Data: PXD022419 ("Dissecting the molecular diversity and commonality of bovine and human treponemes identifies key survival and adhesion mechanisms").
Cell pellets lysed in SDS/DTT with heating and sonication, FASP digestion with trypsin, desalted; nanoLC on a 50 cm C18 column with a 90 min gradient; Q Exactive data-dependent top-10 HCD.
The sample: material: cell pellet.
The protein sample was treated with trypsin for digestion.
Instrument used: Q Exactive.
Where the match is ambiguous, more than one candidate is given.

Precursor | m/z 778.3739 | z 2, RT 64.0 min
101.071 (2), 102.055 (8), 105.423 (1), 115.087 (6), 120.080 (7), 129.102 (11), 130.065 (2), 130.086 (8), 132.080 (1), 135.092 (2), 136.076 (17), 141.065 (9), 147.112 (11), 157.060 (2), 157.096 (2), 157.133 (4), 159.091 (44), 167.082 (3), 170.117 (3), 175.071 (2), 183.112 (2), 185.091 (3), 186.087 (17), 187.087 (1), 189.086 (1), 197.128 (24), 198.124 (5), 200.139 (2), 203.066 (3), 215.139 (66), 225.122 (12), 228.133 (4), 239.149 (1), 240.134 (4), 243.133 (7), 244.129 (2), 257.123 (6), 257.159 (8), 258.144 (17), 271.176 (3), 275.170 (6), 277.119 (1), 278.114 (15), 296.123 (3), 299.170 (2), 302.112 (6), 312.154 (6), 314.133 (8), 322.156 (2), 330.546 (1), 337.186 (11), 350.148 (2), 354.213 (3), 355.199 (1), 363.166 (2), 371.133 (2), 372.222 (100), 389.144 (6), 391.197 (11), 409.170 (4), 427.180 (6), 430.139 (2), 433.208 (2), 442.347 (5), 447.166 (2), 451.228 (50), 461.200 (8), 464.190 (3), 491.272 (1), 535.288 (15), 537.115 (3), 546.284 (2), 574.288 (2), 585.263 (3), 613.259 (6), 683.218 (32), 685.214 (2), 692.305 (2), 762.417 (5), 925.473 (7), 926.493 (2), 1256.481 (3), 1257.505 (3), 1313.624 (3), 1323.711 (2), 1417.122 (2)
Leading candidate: ELSDWYNLYPQK
Probability correct: 99%
Other contenders: none found
Share of listed intensity explained: 61%
Bond coverage: 7 of 11
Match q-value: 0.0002
Observed mass: 1554.733 Da
Order not shown by the fragments: E1-L2, S3-W5, N7-L8
Peak annotations: 372.222 y3; 215.139 a2; 159.091 immonium W; 136.076 immonium Y; 258.144 y2-NH3; 278.114 internal-YN; 535.288 y4; 225.122 b2-H2O; 391.197 internal-YNL; 129.102 y1-H2O; 147.112 y1; 130.086 y1-NH3; 102.055 a1; 257.159 y2-H2O; 243.133 b2; 925.473 y7; 312.154 b3-H2O; 389.144 internal-SDW; 613.259 b5-H2O; 275.170 y2; 302.112 internal-DW; 427.180 b4-H2O; 762.417 y6; 228.133 internal-NL; 203.066 internal-SD; 354.213 y3-H2O; 1313.624 y10; 464.190 internal-WYN; 200.139 internal-NL-CO; 371.133 internal-SDW-H2O; 175.071 internal-SD-CO; 350.148 internal-WY; 322.156 internal-WY-CO; 101.071 immonium Q; 355.199 y3-NH3